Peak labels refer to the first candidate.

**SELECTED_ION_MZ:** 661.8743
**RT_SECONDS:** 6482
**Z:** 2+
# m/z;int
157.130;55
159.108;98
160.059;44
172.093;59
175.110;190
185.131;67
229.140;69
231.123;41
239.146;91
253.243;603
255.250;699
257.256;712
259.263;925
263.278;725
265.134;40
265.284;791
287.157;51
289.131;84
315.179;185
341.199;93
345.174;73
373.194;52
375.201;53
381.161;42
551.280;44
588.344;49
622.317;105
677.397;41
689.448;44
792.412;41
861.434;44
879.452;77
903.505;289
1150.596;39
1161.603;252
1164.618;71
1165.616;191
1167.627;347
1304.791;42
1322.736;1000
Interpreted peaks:
p: 1322.74
y9: 903.51
b3: 622.32
b6: 879.45
y6: 588.34
b2: 551.28
Putative peptide: (tmtpro)-DMALGSVLGR [probable]
Modified residues: a TMTpro tag on the N-terminus | Formula: C50[13C]7H100N14[15N]2O17S | Calculated monoisotopic mass: 1321.7349 Da | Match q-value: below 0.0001 | Observed mass: 1321.734 Da

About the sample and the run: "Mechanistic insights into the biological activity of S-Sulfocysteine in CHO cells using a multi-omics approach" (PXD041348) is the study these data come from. The sample derives from Cricetulus griseus. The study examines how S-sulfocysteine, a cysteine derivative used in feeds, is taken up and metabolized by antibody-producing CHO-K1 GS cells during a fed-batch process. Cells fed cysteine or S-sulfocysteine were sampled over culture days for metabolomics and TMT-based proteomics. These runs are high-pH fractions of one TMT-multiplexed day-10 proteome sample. Sample conditions: run type: fraction series; strain: CHO-K1 GS; material: cells; extract: tryptic peptides, high pH reversed-phase fraction; fraction: fraction 3. Cleaved with trypsin. MS/MS acquired on timsTOF Pro.